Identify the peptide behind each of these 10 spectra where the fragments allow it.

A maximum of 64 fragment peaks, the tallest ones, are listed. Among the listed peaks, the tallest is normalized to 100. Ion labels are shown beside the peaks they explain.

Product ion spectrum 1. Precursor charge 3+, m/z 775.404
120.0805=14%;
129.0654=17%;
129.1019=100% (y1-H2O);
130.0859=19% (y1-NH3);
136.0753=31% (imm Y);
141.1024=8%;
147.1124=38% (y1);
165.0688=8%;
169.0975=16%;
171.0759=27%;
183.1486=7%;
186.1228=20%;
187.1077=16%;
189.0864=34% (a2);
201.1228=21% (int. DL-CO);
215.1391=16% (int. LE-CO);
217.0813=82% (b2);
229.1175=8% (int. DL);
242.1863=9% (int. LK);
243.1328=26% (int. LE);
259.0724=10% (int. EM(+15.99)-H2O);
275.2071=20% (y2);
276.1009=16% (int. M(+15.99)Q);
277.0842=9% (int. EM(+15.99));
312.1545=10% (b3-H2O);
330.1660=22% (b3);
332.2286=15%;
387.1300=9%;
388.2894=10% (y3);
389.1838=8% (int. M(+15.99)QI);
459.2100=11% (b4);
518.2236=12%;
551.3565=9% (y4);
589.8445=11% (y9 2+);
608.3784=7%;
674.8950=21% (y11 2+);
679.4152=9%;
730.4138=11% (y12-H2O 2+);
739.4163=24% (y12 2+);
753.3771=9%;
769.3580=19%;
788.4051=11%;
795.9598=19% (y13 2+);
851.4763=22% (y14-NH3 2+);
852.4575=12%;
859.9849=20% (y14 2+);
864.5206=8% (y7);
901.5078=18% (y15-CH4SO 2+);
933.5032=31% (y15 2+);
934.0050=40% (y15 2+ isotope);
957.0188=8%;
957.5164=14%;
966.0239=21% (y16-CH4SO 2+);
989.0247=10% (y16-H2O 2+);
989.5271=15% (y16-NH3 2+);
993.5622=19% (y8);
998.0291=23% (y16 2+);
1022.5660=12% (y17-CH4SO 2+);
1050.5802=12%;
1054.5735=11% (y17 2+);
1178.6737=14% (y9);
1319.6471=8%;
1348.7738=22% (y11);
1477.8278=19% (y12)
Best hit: TDLEM(+15.99)QIEGLK(+57.02)EELAYLKK (leaning)
Observed mass: 2323.190 Da

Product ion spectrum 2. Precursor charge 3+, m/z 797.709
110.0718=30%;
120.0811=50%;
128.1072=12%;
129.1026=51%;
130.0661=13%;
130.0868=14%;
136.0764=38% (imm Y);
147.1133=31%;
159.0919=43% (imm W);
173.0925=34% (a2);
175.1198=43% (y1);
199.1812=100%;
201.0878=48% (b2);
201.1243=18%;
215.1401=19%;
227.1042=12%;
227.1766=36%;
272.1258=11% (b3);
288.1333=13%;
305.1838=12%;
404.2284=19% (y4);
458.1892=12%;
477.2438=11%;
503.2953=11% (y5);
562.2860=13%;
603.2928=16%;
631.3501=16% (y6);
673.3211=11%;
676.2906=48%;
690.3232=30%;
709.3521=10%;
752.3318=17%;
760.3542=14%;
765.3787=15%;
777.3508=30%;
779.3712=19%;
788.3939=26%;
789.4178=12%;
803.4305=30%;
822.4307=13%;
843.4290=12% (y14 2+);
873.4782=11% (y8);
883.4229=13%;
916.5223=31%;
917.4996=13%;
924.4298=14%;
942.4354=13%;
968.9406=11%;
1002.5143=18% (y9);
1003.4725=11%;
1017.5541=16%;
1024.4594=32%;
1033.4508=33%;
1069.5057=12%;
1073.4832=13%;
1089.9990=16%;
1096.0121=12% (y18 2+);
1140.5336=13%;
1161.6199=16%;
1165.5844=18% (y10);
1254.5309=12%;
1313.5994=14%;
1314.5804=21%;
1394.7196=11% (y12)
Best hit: AEAESW(+31.99)YQTKYEELQVTAGR (fairly confident)
Modified residues: dioxidation on W6
Monoisotopic mass: 2390.1026 Da
Intensity explained: 25%
Bonds covered: 11 of 19
Observed mass: 2390.105 Da

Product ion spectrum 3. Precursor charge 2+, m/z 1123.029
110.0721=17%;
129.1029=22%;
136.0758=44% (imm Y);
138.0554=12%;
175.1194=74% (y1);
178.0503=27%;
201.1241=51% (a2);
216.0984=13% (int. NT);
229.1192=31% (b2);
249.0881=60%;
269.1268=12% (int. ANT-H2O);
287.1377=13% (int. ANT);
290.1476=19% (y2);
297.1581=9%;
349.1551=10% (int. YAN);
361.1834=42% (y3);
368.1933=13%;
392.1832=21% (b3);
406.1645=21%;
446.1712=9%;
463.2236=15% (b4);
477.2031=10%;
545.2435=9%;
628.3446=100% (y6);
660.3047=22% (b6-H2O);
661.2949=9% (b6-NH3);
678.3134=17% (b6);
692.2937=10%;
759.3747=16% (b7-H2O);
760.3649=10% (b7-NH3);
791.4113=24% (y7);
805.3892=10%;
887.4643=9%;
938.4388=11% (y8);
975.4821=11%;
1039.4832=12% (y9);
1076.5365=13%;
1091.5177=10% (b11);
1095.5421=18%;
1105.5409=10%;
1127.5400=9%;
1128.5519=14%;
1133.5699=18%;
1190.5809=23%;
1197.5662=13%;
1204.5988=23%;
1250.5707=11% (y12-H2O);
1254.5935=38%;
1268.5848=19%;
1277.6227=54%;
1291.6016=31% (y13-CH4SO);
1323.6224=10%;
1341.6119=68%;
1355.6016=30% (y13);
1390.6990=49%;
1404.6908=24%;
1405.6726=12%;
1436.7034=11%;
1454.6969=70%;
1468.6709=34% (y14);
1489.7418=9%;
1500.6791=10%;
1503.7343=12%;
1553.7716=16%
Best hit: DLYANTVLSGGS(+27.99)TM(+15.99)YPGIADR (tentative); alternatively DLYANTVLS(+27.99)GGSTM(+15.99)YPGIADR (doubtful); alternatively DLYANNVLSGGTTM(+15.99)YPGIADR via the M+1 peak (doubtful)
Observed mass: 2244.043 Da

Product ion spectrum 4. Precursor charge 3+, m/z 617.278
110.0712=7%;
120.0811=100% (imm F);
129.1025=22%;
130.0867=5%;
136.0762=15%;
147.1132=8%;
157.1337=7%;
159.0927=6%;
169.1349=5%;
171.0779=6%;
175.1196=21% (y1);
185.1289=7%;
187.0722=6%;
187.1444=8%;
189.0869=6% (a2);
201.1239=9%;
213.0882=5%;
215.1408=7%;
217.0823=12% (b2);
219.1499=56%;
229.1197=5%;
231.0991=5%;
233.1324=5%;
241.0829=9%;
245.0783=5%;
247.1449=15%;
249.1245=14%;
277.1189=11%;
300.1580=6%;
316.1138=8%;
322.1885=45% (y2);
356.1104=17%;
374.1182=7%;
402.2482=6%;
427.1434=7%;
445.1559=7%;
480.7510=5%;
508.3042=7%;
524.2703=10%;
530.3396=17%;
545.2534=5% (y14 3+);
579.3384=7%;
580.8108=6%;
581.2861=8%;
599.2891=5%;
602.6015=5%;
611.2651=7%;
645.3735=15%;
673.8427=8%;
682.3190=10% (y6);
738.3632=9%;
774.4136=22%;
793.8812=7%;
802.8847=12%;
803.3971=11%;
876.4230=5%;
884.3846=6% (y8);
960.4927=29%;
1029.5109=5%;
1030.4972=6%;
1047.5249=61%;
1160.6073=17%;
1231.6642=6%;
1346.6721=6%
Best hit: TDLEKDIISDTSGDFR, carrying a calcium ion in place of two protons (+37.947 Da) at an undetermined site (tentative)
Observed mass: 1848.812 Da

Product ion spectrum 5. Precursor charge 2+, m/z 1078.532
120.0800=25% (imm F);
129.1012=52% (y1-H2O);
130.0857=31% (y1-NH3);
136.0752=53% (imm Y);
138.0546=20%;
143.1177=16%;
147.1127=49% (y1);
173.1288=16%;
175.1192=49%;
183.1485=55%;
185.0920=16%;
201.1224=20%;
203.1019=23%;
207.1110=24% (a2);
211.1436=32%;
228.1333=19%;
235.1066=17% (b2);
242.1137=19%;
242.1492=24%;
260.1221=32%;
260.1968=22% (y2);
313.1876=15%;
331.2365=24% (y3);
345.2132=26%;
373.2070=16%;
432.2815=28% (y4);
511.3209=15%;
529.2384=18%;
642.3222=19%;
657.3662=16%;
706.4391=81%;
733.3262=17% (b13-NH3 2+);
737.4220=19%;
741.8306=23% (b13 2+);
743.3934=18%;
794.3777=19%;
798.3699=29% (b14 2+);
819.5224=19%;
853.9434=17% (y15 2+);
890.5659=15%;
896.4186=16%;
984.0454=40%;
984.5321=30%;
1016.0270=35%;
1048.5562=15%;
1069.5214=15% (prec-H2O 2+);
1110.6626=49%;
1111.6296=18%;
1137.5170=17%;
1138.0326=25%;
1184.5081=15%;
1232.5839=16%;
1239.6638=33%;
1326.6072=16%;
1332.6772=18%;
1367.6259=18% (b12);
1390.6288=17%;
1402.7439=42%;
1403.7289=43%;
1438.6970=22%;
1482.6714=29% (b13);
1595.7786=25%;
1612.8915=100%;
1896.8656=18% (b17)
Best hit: AYTNFDAERDALN(+0.98)IETAIK (fairly confident)
Modified residues: deamidation on N13
Monoisotopic mass: 2155.0433 Da
Intensity explained: 29%
Bonds covered: 9 of 18
Observed mass: 2155.049 Da

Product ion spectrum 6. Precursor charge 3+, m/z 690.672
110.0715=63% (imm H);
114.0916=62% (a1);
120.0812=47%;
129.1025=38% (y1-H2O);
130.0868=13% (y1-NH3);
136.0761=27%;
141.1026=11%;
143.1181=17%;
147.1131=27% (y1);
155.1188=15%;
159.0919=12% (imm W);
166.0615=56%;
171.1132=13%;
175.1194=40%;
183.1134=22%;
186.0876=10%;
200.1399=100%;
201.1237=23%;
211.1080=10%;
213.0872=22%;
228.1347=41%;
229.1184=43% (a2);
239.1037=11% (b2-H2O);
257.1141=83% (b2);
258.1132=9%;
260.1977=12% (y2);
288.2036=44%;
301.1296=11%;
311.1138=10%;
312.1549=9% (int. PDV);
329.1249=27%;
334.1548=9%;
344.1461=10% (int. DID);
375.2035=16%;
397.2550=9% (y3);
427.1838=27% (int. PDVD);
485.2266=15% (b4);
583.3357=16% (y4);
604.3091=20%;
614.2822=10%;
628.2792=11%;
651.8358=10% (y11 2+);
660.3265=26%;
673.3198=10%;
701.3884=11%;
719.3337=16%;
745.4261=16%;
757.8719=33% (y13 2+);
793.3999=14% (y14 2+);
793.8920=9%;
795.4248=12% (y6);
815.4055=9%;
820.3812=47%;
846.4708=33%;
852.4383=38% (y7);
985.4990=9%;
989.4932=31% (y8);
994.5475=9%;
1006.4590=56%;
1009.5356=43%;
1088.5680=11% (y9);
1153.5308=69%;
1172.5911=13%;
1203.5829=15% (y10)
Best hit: (+42.01)-VDIDAPDVDVHGPDWHLK (fairly confident)
Modified residues: acetylation on the N-terminus
Monoisotopic mass: 2068.9854 Da
Intensity explained: 38%
Bonds covered: 13 of 17
Species: Homo sapiens
Observed mass: 2068.994 Da

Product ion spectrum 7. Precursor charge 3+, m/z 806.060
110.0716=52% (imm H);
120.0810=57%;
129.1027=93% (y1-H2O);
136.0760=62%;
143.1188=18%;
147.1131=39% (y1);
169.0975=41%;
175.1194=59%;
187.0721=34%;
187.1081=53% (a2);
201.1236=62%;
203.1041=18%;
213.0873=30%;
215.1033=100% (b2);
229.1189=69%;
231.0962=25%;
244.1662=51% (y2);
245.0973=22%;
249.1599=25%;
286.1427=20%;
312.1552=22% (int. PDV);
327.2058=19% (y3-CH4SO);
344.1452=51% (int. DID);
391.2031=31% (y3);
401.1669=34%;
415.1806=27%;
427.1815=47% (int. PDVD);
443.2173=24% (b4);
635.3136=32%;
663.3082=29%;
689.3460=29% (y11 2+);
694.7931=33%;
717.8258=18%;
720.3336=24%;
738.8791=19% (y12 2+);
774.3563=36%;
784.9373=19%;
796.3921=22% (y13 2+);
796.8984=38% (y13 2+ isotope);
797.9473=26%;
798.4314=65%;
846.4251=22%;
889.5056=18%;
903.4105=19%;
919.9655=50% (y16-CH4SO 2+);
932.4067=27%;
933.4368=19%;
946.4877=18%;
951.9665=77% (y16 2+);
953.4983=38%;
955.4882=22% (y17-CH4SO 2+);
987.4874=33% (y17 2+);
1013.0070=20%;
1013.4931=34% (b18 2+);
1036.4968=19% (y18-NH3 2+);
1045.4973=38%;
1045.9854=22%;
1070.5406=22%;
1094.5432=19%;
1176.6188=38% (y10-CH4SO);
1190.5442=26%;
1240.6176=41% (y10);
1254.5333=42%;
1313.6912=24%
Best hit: VDIDAPDVDVHGPDW(+15.99)HLKM(+15.99)PK (tentative); alternatively VDIDAPDVDVHGP(+15.99)DWHLKM(+15.99)PK (doubtful)
The fragments leave the site open.
Observed mass: 2415.158 Da

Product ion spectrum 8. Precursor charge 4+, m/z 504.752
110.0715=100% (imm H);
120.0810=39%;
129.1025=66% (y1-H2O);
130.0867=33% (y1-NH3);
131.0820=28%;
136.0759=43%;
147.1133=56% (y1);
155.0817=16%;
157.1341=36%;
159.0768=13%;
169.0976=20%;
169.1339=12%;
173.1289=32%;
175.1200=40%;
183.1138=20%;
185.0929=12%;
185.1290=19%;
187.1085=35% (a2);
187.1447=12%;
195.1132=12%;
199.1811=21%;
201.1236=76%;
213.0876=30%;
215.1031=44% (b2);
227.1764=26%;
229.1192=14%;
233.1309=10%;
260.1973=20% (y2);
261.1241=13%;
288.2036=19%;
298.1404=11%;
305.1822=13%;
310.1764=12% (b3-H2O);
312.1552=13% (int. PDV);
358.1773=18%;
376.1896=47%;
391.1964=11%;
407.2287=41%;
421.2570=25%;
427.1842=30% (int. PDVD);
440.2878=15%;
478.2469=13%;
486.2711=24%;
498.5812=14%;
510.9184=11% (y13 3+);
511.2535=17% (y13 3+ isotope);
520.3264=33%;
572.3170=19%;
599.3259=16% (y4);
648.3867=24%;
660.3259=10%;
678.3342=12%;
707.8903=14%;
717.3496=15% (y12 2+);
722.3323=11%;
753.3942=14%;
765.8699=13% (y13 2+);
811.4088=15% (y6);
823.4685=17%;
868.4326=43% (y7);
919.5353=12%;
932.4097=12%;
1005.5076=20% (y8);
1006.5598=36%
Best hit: VDISAPDVDVHGPDW(+15.99)HLK (leaning); alternatively VDISAPDVDVHGPDWH(+15.99)LK (doubtful)
The fragments leave the site open.
Observed mass: 2014.979 Da

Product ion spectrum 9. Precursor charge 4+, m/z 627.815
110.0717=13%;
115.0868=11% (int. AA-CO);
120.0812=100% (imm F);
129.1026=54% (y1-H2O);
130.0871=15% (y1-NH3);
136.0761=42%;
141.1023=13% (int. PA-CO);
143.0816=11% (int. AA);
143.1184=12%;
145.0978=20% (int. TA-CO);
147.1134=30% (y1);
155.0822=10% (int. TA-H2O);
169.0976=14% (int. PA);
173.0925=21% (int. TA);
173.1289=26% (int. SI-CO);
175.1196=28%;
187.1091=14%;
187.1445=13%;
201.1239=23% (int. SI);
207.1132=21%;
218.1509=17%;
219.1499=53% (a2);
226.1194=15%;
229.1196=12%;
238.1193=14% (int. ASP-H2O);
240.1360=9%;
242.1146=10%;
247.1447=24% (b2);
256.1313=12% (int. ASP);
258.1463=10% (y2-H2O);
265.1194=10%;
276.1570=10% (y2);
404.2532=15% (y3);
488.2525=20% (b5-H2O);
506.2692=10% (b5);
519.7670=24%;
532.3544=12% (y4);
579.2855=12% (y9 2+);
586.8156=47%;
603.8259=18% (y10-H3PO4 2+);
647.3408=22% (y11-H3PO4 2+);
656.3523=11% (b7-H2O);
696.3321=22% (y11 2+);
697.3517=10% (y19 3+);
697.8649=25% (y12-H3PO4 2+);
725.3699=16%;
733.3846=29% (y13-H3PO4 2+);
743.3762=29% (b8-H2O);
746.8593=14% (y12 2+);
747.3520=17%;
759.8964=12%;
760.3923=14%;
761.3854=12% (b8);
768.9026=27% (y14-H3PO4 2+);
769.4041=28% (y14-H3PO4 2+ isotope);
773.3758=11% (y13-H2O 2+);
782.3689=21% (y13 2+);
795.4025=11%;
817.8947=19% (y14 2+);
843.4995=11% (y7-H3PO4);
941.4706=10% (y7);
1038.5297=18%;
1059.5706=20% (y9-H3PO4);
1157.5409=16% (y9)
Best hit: VFTASPASIAATSFSEDT(+79.97)LKKEK (leaning); alternatively VFTASPASIAATSFS(+79.97)EDTLKKEK (doubtful)
The fragments leave the site open.
Species: Homo sapiens
Observed mass: 2507.231 Da

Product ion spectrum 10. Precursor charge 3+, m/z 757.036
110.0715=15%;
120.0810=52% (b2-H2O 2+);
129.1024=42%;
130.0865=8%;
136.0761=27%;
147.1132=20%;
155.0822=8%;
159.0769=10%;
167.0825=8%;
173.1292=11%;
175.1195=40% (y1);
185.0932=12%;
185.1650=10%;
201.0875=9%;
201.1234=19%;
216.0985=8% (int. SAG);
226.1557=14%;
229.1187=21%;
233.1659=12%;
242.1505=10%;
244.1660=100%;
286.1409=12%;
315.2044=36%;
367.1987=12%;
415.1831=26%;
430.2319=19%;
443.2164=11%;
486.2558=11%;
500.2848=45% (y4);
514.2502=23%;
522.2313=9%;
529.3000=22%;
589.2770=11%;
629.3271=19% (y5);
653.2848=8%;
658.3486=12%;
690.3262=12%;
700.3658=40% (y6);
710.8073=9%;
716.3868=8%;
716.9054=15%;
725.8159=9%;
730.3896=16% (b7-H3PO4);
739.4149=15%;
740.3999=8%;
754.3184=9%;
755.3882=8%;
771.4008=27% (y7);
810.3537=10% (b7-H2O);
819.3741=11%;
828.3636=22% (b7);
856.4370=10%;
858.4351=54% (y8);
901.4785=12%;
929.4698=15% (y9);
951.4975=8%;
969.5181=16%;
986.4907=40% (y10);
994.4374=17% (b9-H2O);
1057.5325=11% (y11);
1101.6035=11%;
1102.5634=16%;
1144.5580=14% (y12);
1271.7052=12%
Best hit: KQS(+79.97)VFSAPSLSAGASAAEPLDR (leaning); alternatively KQSVFS(+79.97)APSLSAGASAAEPLDR (doubtful)
The fragments leave the site open.
Species: Homo sapiens
Observed mass: 2268.086 Da

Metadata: Material from Homo sapiens was analysed. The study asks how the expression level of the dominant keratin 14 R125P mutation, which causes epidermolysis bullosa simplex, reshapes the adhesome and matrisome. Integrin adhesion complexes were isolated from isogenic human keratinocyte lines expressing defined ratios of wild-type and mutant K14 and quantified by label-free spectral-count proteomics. Sample conditions: material: integrin adhesion complexes from keratinocytes; time: 72 h culture; extract: DTBP-crosslinked integrin adhesion complex isolation, in-gel trypsin digestion. Digestion: trypsin. Instrument of acquisition: Q Exactive HF.